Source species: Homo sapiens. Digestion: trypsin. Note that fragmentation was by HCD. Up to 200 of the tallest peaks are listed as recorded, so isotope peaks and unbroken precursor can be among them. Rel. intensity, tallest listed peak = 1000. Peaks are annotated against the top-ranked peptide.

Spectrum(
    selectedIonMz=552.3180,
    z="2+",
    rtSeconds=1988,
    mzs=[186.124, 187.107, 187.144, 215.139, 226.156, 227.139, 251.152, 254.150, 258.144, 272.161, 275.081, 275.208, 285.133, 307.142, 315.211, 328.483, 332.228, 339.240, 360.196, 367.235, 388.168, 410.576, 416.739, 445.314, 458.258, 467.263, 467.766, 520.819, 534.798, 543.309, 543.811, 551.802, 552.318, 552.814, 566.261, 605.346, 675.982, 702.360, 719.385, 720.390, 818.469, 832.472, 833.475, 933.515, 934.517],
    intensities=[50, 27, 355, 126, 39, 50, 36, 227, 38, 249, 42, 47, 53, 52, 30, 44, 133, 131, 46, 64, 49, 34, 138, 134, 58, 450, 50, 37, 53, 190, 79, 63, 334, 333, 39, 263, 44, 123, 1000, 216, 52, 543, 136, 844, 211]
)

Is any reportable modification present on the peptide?
Yes - carbamidomethylation on C6.

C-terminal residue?
Lysine (K).

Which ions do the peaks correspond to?
- y2+, 275.208
- y3+, 332.228
- y4+, 445.314
- y5+, 605.346
- y6+, 719.385
- y6++, 360.196
- y7+, 832.472
- y7++, 416.739
- y8+, 933.515
- y8++, 467.263
- b3+, 272.161
- y6-NH3+, 702.360
- y8-H2O++, 458.258
- b3-H2O+, 254.150
- b4-H2O+, 367.235
- prec-H2O++, 543.309
- prec++, 552.318
- internal GK, 186.124
- internal LT-CO, 187.144
- internal LT, 215.139
- internal NC[Carbamidomethyl], 275.081
- internal LNC[Carbamidomethyl], 388.168
- y8++ M+1, 467.766
- prec-H2O++ M+1, 543.811
- y6+ M+1, 720.390
- y7+ M+1, 833.475
- y8+ M+1, 934.517

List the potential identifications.
GLTLNC[Carbamidomethyl]LGKK (confident)